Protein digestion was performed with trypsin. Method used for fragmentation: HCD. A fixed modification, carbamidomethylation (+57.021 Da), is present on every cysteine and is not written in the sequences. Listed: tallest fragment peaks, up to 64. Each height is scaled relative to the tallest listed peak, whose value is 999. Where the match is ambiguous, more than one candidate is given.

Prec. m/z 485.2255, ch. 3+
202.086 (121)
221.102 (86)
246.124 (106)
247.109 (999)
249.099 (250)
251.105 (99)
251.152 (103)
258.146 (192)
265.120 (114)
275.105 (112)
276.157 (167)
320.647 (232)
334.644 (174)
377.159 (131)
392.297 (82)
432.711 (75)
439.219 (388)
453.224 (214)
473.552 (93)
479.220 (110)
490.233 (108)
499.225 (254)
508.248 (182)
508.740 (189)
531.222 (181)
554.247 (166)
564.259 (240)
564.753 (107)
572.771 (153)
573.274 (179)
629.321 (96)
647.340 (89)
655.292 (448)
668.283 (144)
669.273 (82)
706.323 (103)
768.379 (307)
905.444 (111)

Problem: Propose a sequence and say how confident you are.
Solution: QYEQHLTDYEK (prob. 0.99)

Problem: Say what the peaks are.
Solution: 655.292: y5; 439.219: y3; 768.379: y6; 499.225: b8-H2O^2+; 453.224: y7^2+; 258.146: y2-H2O; 508.740: y8-NH3^2+; 508.248: y8-H2O^2+; 531.222: b4-H2O; 573.274: y9-H2O^2+ isotope; 334.644: b5-H2O^2+; 276.157: y2; 554.247: y4; 572.771: y9-H2O^2+; 668.283: b5-H2O; 275.105: b2-NH3; 905.444: y7; 479.220: precursor-H2O^3+; 251.152: int. HL; 669.273: b5-NH3

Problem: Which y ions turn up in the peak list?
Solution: y2, y3, y4, y5, y6 and y7.

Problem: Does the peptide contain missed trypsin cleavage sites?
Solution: Missed cleavages: none.